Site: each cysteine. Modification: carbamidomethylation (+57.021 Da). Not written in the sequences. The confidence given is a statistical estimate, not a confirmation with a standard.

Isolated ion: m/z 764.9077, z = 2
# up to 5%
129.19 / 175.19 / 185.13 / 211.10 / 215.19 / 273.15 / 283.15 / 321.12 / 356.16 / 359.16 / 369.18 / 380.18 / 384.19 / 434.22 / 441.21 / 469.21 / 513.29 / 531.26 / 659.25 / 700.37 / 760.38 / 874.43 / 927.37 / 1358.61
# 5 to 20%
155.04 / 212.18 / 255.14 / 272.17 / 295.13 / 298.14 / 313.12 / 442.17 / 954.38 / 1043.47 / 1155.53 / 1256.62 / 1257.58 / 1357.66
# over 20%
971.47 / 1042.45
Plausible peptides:
1. [Carbamyl]-KTTLAPNTQTASPR, fairly high
Mods: carbamylation on the N-terminus
Monoisotopic mass: 1527.8005 Da
Bonds covered: 12 of 13
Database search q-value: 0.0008
Order taken from the database: T10-A11
Assignments:
y9	971.47
y10	1042.45
y11	1155.53
y10+i	1043.47
y12	1256.62
y13	1357.66
y9-NH3	954.38
y2	272.17
b12	1257.58
y8	874.43
y13+i	1358.61
y5	531.26
y1	175.19
y3	359.16
y5-H2O	513.29
y7	760.38
b4-H2O	469.21
b3-H2O	356.16
b2	273.15
y6	659.25

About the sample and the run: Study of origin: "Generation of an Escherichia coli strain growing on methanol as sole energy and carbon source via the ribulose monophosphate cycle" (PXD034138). Source species: Escherichia coli. Enzyme: trypsin. MS/MS acquired on Orbitrap Fusion Lumos. The fragment scans are low resolution (about ±0.5 m/z).